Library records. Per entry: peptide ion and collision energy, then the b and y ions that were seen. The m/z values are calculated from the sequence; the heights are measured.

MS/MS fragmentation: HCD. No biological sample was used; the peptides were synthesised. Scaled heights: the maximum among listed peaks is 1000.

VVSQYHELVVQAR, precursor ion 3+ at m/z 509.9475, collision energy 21
1. (199.144 130) b2
2. (473.283 30) y4
3. (557.804 30) y9 2+
4. (572.352 20) y5
5. (621.833 20) y10 2+
6. (665.349 1000) y11 2+
7. (714.883 150) y12 2+
8. (956.484 10) b8

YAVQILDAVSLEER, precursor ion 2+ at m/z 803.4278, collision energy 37
1. (175.119 220) y1
2. (235.108 800) b2
3. (304.162 240) y2
4. (334.176 210) b3
5. (433.204 60) y3
6. (462.235 150) b4
7. (546.288 80) y4
8. (575.319 50) b5
9. (633.320 330) y5
10. (732.389 220) y6
11. (803.426 790) y7
12. (918.453 670) y8
13. (1031.537 1000) y9
14. (1144.621 550) y10
15. (1272.679 220) y11
16. (1371.748 50) y12
17. (1442.785 20) y13

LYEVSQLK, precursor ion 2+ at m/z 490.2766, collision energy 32
1. (147.113 60) y1
2. (260.197 100) y2
3. (277.155 230) b2
4. (388.255 60) y3
5. (406.197 50) b3
6. (475.287 370) y4
7. (574.356 390) y5
8. (703.398 1000) y6
9. (720.356 20) b6
10. (866.462 510) y7

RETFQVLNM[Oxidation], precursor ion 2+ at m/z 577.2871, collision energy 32
1. (166.053 540) y1
2. (280.096 700) y2
3. (286.151 20) b2
4. (331.666 120) b5 2+
5. (381.201 50) b6 2+
6. (387.199 50) b3
7. (393.180 120) y3
8. (437.743 10) b7 2+
9. (492.249 20) y4
10. (534.267 160) b4
11. (662.326 710) b5
12. (761.394 1000) b6
13. (874.478 800) b7
14. (988.521 370) b8

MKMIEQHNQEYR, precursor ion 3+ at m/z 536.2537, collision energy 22
1. (175.119 10) y1
2. (260.143 240) b2
3. (338.182 110) y2
4. (391.183 50) b3
5. (423.696 20) y6 2+
6. (449.717 40) b7 2+
7. (467.225 10) y3
8. (487.726 90) y7 2+
9. (504.267 20) b4
10. (506.739 30) b8 2+
11. (552.247 100) y8 2+
12. (570.768 20) b9 2+
13. (595.283 30) y4
14. (608.789 220) y9 2+
15. (633.310 30) b5
16. (635.289 90) b10 2+
17. (674.309 1000) y10 2+
18. (709.326 40) y5
19. (738.357 160) y11 2+
20. (846.385 10) y6

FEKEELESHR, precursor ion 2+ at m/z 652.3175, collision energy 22
1. (175.119 100) y1
2. (277.118 110) b2
3. (312.178 40) y2
4. (399.210 190) y3
5. (405.213 90) b3
6. (514.262 1000) y8 2+
7. (528.253 140) y4
8. (534.256 130) b4
9. (578.783 170) y9 2+
10. (641.337 190) y5
11. (663.298 110) b5
12. (770.379 230) y6
13. (776.383 90) b6
14. (899.422 400) y7
15. (905.425 110) b7
16. (992.457 20) b8
17. (1027.517 150) y8
18. (1129.516 70) b9